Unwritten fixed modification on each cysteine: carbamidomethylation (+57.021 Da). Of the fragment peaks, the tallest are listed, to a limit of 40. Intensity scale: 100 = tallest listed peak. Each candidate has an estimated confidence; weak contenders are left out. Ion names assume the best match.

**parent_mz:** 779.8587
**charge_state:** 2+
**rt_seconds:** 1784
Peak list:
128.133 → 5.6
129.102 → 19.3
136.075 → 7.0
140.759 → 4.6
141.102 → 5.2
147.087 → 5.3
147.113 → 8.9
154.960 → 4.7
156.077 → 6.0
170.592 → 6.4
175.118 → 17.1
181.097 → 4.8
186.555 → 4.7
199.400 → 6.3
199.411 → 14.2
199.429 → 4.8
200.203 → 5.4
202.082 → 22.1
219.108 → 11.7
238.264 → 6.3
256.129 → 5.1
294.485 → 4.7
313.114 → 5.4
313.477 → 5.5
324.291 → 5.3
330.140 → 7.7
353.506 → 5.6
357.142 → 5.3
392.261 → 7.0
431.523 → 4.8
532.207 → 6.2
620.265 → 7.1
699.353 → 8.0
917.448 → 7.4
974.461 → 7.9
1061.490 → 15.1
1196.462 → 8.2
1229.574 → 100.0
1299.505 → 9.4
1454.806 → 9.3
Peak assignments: 147.113: y1 | 974.461: y8 | 1061.490: y9 | 1229.574: y11 | 202.082: b2 | 330.140: b3 | 129.102: y1-H2O | 313.114: b3-NH3 | 256.129: PAS internal | 136.075: imm. Y
Top candidate: SNQPASSSTNQFYK (prob. 90%)
Modifications: none
Elemental formula: C66H99N19O25
Calculated monoisotopic mass: 1557.7059 Da
Precursor mass error: -2.0 ppm
Explained intensity: 49%

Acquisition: Sampled organism(s): Schistosoma mansoni. Conditions of this sample: material: esophageal fragment of adult worm; time: adult, 45 days after mouse infection. Digestion of the proteins employed trypsin. Instrument of acquisition: Q Exactive HF.